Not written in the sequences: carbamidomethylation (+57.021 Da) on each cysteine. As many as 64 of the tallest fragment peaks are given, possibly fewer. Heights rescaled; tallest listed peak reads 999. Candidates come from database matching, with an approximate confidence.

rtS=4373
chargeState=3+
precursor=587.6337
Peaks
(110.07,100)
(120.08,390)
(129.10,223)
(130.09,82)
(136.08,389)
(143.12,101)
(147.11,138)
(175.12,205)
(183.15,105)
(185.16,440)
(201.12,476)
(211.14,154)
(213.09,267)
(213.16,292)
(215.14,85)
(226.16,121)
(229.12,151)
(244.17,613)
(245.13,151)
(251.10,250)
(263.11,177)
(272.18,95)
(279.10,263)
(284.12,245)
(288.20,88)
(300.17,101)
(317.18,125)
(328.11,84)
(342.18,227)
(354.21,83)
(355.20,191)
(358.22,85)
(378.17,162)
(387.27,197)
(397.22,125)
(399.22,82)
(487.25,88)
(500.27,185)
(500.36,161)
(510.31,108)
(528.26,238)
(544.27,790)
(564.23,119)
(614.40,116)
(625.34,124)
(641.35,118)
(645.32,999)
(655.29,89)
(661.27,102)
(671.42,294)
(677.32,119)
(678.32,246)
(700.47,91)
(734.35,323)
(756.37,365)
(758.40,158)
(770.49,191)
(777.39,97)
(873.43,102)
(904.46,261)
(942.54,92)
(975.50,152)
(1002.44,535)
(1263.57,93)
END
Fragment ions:
y1-H2O 129.10
y1-NH3 130.09
y1 147.11
a2 201.12
b2 229.12
y4-H2O 500.27
b6-H2O 655.29
y6 734.35
y8 904.46
y9 975.50
Sequence: DIEESVLAGLTDEELK - probable
Modified residues: none | Calculated mass: 1759.8727 Da | Cleavages seen: 5 of 15 | Neutral mass: 1759.879 Da | Peptide ends: one end was not made by the enzyme | Order not shown by the fragments: D1-I2, E3-L7, G9-L10, T11-L15

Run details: Digestion: trypsin. Acquisition instrument: Orbitrap Exploris 480.